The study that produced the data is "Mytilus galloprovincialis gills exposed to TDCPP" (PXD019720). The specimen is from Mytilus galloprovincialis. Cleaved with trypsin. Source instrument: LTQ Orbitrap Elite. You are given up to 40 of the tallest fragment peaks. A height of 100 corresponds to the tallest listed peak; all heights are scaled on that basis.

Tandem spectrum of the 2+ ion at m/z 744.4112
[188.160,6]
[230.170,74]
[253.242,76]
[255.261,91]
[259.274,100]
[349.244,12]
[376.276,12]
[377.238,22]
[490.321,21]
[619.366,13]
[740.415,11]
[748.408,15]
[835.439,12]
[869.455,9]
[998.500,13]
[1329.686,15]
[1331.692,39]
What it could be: {"(+229.16)-FLEESYNK(+229.16)": "99%"}
PTMs: a TMT 6/10/11-plex tag on the N-terminus and a TMT 6/10/11-plex tag on K8
Formula: C63[13C]8H108N12[15N]2O20
Bonds covered: 7 of 7
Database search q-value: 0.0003
Source protein: Sperm microtubule inner protein 1 C-terminal domain-containing protein (MGAL_10B024071, A0A8B6G6D6)
Residues: 14-21
Organism: Mytilus galloprovincialis
Observed mass: 1486.808 Da
Residues whose order the peaks leave open: none
Peak identities: 230.170 is whole tag | 349.244 is a1 | 376.276 is y1 | 377.238 is b1 | 490.321 is b2 | 619.366 is b3 | 740.415 is y4 | 748.408 is b4 | 835.439 is b5 | 869.455 is y5 | 998.500 is b6